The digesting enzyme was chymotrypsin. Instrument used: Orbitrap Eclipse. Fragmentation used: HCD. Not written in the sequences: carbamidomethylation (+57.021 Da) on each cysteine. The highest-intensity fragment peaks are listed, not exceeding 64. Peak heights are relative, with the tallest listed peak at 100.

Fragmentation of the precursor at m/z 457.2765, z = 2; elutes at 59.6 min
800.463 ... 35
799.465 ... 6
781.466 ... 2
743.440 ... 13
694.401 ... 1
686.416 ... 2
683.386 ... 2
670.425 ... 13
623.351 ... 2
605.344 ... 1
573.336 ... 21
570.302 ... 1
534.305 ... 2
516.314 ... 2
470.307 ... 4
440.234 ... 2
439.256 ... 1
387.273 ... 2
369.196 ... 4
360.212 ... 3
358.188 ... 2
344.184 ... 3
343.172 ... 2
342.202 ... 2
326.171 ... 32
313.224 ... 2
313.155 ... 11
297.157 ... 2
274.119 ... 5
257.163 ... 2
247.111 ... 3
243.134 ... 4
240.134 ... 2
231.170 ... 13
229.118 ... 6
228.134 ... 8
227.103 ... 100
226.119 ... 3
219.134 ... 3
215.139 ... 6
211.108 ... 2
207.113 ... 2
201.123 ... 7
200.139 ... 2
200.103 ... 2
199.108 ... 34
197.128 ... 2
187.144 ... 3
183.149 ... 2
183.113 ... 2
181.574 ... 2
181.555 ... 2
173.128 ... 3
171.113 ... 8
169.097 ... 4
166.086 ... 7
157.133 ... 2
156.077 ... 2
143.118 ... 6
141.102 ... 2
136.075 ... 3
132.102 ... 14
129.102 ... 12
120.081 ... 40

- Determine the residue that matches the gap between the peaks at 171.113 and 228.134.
  For a gap of 57.021, the match is glycine (G), with residue mass 57.021.

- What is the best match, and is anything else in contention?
  #1 LGGLGERVL (0.99)

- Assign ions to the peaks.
  y1 (132.102) | a2 (143.118) | b2 (171.113) | a3 (200.139) | b3 (228.134) | y2 (231.170) | internal GER (343.172) | y3 (387.273) | y4 (516.314) | y5 (573.336) | b7 (683.386) | y6 (686.416) | y7 (743.440) | y8 (800.463)

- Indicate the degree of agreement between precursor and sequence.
  The deviation from the calculated m/z of 457.2769 is -0.9 ppm.

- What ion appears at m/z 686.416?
  m/z 686.416 is identified as y6, representing the last 6 residues (LGERVL), charge 1+.

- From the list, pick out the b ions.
  b2, b3 and b7.